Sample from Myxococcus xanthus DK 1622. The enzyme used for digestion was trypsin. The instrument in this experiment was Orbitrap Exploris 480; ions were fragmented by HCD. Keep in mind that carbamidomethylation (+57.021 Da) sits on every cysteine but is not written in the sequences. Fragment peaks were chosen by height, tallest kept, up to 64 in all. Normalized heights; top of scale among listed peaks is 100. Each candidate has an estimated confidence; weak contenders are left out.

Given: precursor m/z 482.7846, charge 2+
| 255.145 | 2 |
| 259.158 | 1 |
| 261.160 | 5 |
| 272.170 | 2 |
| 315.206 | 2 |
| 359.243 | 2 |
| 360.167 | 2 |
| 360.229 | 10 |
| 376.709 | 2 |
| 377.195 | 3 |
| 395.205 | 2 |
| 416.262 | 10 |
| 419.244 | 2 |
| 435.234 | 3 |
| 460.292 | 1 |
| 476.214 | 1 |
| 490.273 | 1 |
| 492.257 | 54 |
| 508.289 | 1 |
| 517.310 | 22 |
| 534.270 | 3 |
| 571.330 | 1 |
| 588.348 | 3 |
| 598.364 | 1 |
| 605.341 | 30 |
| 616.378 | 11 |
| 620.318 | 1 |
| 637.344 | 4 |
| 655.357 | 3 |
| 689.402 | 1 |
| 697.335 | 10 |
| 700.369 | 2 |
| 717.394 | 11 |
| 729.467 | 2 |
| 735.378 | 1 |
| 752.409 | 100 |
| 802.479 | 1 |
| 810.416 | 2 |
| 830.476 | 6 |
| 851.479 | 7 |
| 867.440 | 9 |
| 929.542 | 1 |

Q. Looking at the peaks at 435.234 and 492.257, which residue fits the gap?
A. The gap equals 57.023 and corresponds to glycine (G), which has a residue mass of 57.021.

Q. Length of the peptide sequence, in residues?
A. Peptide length = 8 residues.

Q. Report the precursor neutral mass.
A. Mass (neutral) 963.555 Da, computed as (m/z − 1.00728) × 2.

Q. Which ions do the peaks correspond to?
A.
* 272.17 = y2
* 435.23 = y3
* 492.26 = y4
* 605.34 = y5
* 752.41 = y6
* 376.71 = y6^2
* 851.48 = y7
* 360.23 = b3
* 255.15 = y2-NH3
* 735.38 = y6-NH3
* 261.16 = int(FL)
* 377.20 = int(GYR)

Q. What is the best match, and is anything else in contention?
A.
1. LVFLGYRP	very high, 99%

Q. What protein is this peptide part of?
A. Glutamate--cysteine ligase (MXAN_5806, Q1D080), residues 136 to 143.

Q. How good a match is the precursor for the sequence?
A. Referenced to the computed m/z of 482.7844, the error is +0.5 ppm.